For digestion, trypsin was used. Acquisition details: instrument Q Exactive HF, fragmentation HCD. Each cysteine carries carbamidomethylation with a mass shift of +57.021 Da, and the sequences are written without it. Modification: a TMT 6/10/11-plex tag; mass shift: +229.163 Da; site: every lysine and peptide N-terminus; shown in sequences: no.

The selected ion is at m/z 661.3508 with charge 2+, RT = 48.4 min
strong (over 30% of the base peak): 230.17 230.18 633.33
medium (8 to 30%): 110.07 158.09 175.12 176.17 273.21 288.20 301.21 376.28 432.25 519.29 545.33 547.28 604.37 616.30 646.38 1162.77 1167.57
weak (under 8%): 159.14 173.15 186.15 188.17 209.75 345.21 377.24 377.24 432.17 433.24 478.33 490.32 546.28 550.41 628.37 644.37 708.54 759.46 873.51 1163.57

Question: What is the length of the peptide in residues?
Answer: The peptide has 9 residues.

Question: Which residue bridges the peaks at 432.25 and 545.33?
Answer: Peak-to-peak difference 113.08; matches leucine or isoleucine (L/I), residue mass 113.08.

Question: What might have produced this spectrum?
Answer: AMLTLNNCR
Estimated confidence: almost certain, 99%
Not ruled out: none

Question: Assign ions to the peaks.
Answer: y1 at 175.12 | b1 at 301.21 | b2 at 432.25 | b3 at 545.33 | b4 at 646.38 | b5 at 759.46 | b6 at 873.51 | y1-NH3 at 158.09 | y3-NH3 at 432.17 | b4-H2O at 628.37 | a1 at 273.21 | tag ion at 230.17

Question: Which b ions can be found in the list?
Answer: b1, b2, b3, b4, b5 and b6.

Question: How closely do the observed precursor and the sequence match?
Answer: The calculated m/z equals 661.3495; accordingly, the error equals +1.9 ppm.

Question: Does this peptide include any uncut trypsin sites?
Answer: The peptide contains none.

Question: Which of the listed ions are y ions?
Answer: y1.